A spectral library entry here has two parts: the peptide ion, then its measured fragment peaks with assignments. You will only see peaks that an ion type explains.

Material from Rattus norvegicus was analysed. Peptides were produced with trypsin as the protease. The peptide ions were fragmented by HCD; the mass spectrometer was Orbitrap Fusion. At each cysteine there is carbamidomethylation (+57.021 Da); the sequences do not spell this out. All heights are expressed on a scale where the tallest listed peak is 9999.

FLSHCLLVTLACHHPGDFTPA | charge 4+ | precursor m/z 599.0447
110.071; 826 = immonium H
120.081; 3481 = immonium F
187.107; 9999 = y2
201.123; 369 = LS internal
225.098; 370 = SH internal
233.165; 1498 = a2
261.159; 704 = b2
270.109; 425 = PGD internal
379.685; 265 = b6^2+
506.196; 280 = ACHH internal
527.280; 409 = b9-18^2+
536.288; 456 = b9^2+
583.822; 260 = b10-18^2+
645.279; 270 = b5
653.651; 1741 = b17^3+
653.983; 2312 = b17^3+ M+1
702.673; 840 = b18^3+
703.005; 1247 = b18^3+ M+1
736.355; 376 = b19^3+
758.364; 909 = b6
845.428; 712 = b14^2+
871.447; 1462 = b7
970.527; 754 = b8
979.966; 552 = b17^2+
1053.542; 858 = b9-18
1071.567; 323 = b9
Certainty: 0.99

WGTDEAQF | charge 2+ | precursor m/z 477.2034
120.081; 9101 = immonium F
159.091; 1797 = immonium W
166.086; 9999 = y1
200.103; 765 = AQ internal
217.080; 333 = TD internal
244.107; 513 = b2
245.077; 546 = DE internal
276.134; 1866 = y2-18
277.118; 4118 = y2-17
294.145; 480 = y2
316.114; 797 = DEA internal
345.152; 548 = b3
346.121; 306 = TDE internal
348.156; 356 = y3-17
403.146; 525 = GTDE internal
442.169; 732 = b4-18
460.181; 1798 = b4
571.216; 909 = b5-18
589.224; 2978 = b5
632.263; 519 = a6
642.250; 1235 = b6-18
660.264; 1006 = b6
788.316; 406 = b7
Certainty: 0.99

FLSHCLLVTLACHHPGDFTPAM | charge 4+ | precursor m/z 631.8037
110.071; 743 = immonium H
120.081; 3447 = immonium F
141.102; 1798 = PA-28 internal
150.058; 9999 = y1
169.097; 1717 = PA internal
221.095; 565 = y2
233.165; 1977 = a2
261.159; 1280 = b2
318.148; 1753 = y3
485.248; 535 = b4
536.287; 759 = b9^2+
653.651; 3613 = b17^3+
702.675; 2033 = b18^3+
736.354; 1616 = b19^3+
758.369; 850 = b6
768.708; 782 = b20^3+
845.422; 1654 = b14^2+
871.446; 1703 = b7
970.515; 1282 = b8
979.971; 657 = b17^2+
980.471; 1384 = b17^2+ M+1
1071.576; 559 = b9
1104.030; 923 = b19^2+
Certainty: 0.99